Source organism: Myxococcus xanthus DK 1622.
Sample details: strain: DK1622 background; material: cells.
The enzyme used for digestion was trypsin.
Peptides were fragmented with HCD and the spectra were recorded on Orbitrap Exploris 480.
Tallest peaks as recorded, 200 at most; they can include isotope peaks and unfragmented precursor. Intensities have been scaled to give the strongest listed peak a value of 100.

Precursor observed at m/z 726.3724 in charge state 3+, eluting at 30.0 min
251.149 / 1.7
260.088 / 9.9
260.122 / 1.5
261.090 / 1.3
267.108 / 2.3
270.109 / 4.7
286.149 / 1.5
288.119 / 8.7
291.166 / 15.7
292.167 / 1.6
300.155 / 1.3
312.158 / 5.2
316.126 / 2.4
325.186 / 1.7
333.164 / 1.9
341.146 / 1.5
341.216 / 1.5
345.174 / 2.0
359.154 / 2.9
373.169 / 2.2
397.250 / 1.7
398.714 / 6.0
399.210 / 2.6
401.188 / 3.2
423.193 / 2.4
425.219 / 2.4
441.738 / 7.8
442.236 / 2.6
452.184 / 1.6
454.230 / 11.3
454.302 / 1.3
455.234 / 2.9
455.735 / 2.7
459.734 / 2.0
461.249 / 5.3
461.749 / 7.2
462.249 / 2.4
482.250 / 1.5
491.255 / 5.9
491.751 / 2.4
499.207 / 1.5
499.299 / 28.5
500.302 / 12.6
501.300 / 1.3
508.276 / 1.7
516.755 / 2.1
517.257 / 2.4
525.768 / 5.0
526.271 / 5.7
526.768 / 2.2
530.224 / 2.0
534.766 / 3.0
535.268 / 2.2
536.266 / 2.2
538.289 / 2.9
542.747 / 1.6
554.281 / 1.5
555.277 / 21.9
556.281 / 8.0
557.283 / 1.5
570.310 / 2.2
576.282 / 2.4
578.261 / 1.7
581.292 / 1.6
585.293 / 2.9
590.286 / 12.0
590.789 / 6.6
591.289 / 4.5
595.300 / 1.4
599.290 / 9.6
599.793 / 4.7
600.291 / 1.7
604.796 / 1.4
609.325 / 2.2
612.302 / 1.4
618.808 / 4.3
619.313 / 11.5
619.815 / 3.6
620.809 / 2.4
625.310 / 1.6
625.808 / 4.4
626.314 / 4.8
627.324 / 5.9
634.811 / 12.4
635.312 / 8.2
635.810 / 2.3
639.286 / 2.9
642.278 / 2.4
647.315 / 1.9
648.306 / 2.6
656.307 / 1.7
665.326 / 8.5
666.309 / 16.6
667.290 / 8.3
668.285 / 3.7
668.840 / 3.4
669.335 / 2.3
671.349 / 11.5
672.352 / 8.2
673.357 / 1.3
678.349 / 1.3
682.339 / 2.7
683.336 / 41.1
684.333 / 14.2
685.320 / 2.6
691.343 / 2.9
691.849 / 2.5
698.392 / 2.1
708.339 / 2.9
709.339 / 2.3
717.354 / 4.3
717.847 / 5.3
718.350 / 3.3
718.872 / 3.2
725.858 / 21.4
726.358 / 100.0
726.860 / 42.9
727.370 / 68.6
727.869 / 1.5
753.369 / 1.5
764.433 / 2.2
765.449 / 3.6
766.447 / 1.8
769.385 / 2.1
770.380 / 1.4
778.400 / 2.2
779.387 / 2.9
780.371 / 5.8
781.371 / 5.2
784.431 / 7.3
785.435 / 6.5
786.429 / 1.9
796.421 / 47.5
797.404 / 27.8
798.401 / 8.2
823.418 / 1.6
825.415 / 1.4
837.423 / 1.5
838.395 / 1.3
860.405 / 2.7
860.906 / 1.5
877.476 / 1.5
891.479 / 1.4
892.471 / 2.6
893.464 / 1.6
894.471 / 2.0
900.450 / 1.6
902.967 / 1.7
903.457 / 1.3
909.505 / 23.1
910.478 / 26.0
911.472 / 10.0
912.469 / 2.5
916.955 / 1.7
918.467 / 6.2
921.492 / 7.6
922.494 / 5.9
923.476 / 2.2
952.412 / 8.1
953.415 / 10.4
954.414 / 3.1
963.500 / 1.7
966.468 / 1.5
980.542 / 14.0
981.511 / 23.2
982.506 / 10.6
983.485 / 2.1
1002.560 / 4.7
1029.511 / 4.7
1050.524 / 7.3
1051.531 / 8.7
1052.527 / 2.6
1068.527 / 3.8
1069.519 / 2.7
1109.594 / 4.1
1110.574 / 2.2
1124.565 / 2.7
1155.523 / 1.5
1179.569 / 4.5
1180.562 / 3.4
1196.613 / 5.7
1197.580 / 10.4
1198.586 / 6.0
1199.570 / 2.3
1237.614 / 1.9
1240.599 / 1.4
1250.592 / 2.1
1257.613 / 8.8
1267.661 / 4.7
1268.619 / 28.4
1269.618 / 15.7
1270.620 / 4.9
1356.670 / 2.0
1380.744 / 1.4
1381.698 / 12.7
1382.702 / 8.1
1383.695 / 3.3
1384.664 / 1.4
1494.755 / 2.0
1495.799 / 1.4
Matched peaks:
291.166 y3
454.230 y4
555.277 y5
683.336 y6
796.421 y7
398.714 y7^2
909.505 y8
980.542 y9
1109.594 y10
1196.613 y11
1267.661 y12
1380.744 y13
902.967 y17^2
260.088 b3
373.169 b4
910.478 b9
981.511 b10
491.255 b10^2
1068.527 b11
534.766 b11^2
1197.580 b12
599.290 b12^2
1268.619 b13
634.811 b13^2
1381.698 b14
691.343 b14^2
665.326 y6-H2O
666.309 y6-NH3
333.164 y6-H2O^2
778.400 y7-H2O
779.387 y7-NH3
892.471 y8-NH3
894.471 y17-NH3^2
963.500 b10-H2O
482.250 b10-H2O^2
1050.524 b11-H2O
525.768 b11-H2O^2
1179.569 b12-H2O
590.286 b12-H2O^2
1250.592 b13-H2O
625.808 b13-H2O^2
682.339 b14-H2O^2
345.174 a4
251.149 int. HL
270.109 int. ASE-H2O
288.119 int. ASE
359.154 int. ASEA
261.090 b3 iso1
292.167 y3 iso1
455.234 y4 iso1
526.271 b11-H2O^2 iso1
535.268 b11^2 iso1
556.281 y5 iso1
557.283 y5 iso2
590.789 b12-H2O^2 iso1
591.289 b12-H2O^2 iso2
599.793 b12^2 iso1
600.291 b12^2 iso2
626.314 b13-H2O^2 iso1
635.312 b13^2 iso1
635.810 b13^2 iso2
691.849 b14^2 iso1
982.506 b10 iso1
1051.531 b11-H2O iso1
1052.527 b11-H2O iso2
1198.586 b12 iso1
1269.618 b13 iso1
1270.620 b13 iso2
1382.702 b14 iso1
1383.695 b14 iso2
Call: SGDLSSHLIASEALIQTYSGK [99%]
PTMs: none
Calculated mass: 2176.1012 Da
Precursor error: -2.7 ppm
Intensity explained: 45%
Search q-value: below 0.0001
Source protein: Tetratricopeptide repeat protein (MXAN_5319, Q1D1K3)
Position in protein: 407-427
Neutral mass: 2176.095 Da
Order not shown by the fragments: S1-D3, S5-L8, S19-K21